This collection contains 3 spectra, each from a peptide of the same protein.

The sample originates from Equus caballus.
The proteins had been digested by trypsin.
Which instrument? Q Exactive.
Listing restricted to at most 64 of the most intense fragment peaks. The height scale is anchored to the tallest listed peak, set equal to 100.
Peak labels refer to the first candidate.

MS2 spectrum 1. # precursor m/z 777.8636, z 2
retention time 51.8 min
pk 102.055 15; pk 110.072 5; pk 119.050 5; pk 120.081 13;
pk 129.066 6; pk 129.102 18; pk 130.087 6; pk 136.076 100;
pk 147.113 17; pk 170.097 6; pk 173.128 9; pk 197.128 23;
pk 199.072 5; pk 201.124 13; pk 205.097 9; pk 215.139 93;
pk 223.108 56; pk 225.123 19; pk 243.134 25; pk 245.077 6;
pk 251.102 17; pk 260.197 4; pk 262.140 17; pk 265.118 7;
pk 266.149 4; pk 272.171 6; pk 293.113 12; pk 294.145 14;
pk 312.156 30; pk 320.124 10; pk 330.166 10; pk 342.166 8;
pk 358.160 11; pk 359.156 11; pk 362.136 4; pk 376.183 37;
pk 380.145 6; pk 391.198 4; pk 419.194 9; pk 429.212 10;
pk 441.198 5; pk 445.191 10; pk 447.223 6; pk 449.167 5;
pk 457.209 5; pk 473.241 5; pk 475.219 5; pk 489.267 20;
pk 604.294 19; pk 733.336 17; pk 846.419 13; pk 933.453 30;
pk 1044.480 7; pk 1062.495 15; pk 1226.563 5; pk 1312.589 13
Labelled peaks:
136.076	imm(Y)
215.139	a2
223.108	SY-28 internal
376.183	y3
312.156	b3-18
933.453	y8
243.134	b2
489.267	y4
225.123	b2-18
604.294	y5
129.102	y1-18
262.140	y2
251.102	SY internal
147.113	y1
733.336	y6
102.055	a1
1062.495	y9
1312.589	y11
201.124	LS internal
846.419	y7
293.113	YE internal
359.156	y3-17
358.160	LED internal
445.191	SLED internal
330.166	b3
173.128	LS-28 internal
265.118	YE-28 internal
1044.480	y9-18
245.077	ED internal
380.145	SYE internal
130.087	y1-17
475.219	b4-18
362.136	SYE-18 internal
Candidates:
  ELSYESLEDINDK 99%

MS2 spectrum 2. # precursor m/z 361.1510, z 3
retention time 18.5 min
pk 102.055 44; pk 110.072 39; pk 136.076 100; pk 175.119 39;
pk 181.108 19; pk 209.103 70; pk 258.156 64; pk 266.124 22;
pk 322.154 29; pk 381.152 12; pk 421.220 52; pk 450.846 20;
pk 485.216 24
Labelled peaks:
136.076	imm(Y)
209.103	b2
258.156	y2-64
421.220	y3-64
102.055	imm(E)
110.072	imm(H)
175.119	y1
322.154	y2
485.216	y3
266.124	b3
181.108	a2
381.152	b4
Candidates:
  AHGDSEYM[Oxidation]R 99%

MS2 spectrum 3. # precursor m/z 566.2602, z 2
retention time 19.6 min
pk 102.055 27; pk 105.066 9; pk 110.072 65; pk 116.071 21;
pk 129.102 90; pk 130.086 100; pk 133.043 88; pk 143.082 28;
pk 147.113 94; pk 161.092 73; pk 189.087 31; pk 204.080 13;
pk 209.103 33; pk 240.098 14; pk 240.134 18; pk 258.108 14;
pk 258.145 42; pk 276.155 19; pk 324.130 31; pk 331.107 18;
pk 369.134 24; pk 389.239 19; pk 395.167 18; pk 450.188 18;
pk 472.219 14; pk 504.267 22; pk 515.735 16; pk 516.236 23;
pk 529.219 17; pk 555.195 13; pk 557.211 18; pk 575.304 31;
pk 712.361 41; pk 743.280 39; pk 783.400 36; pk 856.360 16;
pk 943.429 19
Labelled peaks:
130.086	y1-17
147.113	y1
129.102	y1-18
133.043	imm(C(cam))
161.092	a2
110.072	imm(H)
258.145	y2-18
712.361	y6
743.280	b7
783.400	y7
209.103	AH internal
189.087	b2
324.130	HAD internal
575.304	y5
102.055	imm(E)
369.134	C[Carbamidomethyl]AH internal
504.267	y4
943.429	y8
389.239	y3
276.155	y2
395.167	AHAD internal
331.107	b3-18
557.211	b5
529.219	a5
515.735	y9^2
856.360	b8
472.219	y8^2
Candidates:
  TSC[Carbamidomethyl]AHADLEK 99%

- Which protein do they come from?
  Complement C5 (C5, A0A9L0RMF3).